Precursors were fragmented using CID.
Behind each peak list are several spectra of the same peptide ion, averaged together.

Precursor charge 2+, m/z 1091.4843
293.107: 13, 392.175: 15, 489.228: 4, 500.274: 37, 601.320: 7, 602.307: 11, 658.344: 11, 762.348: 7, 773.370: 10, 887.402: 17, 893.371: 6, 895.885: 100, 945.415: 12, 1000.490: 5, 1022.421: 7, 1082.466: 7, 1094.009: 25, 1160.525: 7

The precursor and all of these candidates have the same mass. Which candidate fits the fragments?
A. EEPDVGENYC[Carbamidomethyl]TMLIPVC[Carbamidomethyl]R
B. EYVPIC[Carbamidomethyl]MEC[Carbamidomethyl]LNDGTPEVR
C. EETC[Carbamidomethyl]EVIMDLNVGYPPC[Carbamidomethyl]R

B, namely EYVPIC[Carbamidomethyl]MEC[Carbamidomethyl]LNDGTPEVR.

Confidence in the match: 99%
Identified fragments: 895.89 [y15^2], 500.27 [y4], 887.40 [y8], 392.18 [b3], 293.11 [b2], 945.42 [y16^2], 602.31 [b5], 658.34 [y6], 773.37 [y7], 1082.47 [parent-H2O^2], 762.35 [b6], 1160.53 [y10], 1022.42 [b8], 601.32 [y5], 893.37 [b7], 1000.49 [y9], 489.23 [b4]